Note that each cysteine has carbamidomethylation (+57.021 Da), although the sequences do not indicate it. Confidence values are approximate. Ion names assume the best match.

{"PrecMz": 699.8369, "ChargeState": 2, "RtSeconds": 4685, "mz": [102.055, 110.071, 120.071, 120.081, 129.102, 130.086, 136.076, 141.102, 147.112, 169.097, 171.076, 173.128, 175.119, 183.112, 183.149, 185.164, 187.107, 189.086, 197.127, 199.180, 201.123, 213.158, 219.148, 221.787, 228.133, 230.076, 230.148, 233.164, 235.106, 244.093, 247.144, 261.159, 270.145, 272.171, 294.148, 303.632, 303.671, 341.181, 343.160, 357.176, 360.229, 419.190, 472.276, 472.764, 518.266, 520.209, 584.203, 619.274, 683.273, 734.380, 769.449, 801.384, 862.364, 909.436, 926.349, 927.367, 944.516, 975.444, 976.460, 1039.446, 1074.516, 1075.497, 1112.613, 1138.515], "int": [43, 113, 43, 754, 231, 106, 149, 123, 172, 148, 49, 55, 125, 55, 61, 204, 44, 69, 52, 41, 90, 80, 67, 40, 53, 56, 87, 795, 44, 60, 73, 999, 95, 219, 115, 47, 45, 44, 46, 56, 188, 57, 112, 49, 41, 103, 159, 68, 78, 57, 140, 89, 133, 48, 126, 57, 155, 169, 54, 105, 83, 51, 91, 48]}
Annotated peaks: nothing assigned
Best hit: unassigned
Measured neutral mass: 1397.659 Da

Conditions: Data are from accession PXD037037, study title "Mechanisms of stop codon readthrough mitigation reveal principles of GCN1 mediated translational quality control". Species listed for the study: Caenorhabditis elegans and Homo sapiens. The digesting enzyme was trypsin. Precursors were fragmented using HCD; instrument: Q Exactive HF.